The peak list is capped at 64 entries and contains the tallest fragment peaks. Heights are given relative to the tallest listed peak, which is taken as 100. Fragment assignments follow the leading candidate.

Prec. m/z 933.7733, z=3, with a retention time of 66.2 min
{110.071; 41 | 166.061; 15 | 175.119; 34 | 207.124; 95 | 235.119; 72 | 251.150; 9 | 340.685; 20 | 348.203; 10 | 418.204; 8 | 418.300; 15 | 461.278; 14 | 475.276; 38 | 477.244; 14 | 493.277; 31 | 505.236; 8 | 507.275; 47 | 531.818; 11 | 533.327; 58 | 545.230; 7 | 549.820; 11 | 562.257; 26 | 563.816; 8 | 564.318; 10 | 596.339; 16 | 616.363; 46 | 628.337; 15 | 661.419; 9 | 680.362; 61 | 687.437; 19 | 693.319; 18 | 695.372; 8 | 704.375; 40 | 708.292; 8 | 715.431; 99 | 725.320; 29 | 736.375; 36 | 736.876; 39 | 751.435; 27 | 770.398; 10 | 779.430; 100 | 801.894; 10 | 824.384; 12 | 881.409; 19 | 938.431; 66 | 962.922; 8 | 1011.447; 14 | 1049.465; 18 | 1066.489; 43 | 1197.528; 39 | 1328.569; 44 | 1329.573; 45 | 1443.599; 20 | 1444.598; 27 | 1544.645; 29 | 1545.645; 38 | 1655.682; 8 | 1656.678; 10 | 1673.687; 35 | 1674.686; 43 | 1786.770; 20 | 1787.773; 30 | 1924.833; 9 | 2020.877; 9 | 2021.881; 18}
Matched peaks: 175.119: y1; 418.204: y4; 505.236: y5; 562.257: y6; 725.320: y7; 824.384: y8; 881.409: y9; 938.431: y10; 1066.489: y11; 1197.528: y12; 1328.569: y13; 1443.599: y14; 1544.645: y15; 1673.687: y16; 1786.770: y17; 2020.877: y19; 418.300: b1; 533.327: b2; 680.362: b3; 779.430: b4; 507.275: b6++; 563.816: b7++; 628.337: b8++; 736.375: b10++; 801.894: b11++; 545.230: y6-NH3; 708.292: y7-NH3; 1049.465: y11-NH3; 1655.682: y16-H2O; 616.363: b3-CH4SO; 715.431: b4-CH4SO; 751.435: a4; 207.124: internal PH-CO; 235.119: internal PH; 251.150: internal HL; 348.203: internal PHL; 477.244: internal PHLE; 693.319: internal PHLETD; 110.071: imm(H); 564.318: b7++ 13C; 736.876: b10++ 13C; 1329.573: y13 13C; 1444.598: y14 13C; 1545.645: y15 13C; 1656.678: y16-H2O 13C; 1674.686: y16 13C; 1787.773: y17 13C; 2021.881: y19 13C
Putative peptide: (tmtpro)-LDM(ox)VPHLETDMMQGGVYGSGGER
Match confidence: 99%
Mods: a TMTpro tag on the N-terminus and oxidation on M3
Molecular formula: C111[13C]7H188N30[15N]2O40S3
Monoisotopic mass: 2798.2998 Da
Share of listed intensity explained: 85%
Cleavages seen: 19 of 22
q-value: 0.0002
From protein: A-kinase anchor protein 8-like (AKAP8L, Q9ULX6)
Location: 99-121
Taxon: Homo sapiens

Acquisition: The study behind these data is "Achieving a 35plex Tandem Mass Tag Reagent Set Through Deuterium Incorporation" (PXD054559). The sample is from Homo sapiens. Recorded for this sample: material: cells. Digest: trypsin. MS/MS fragmentation: HCD.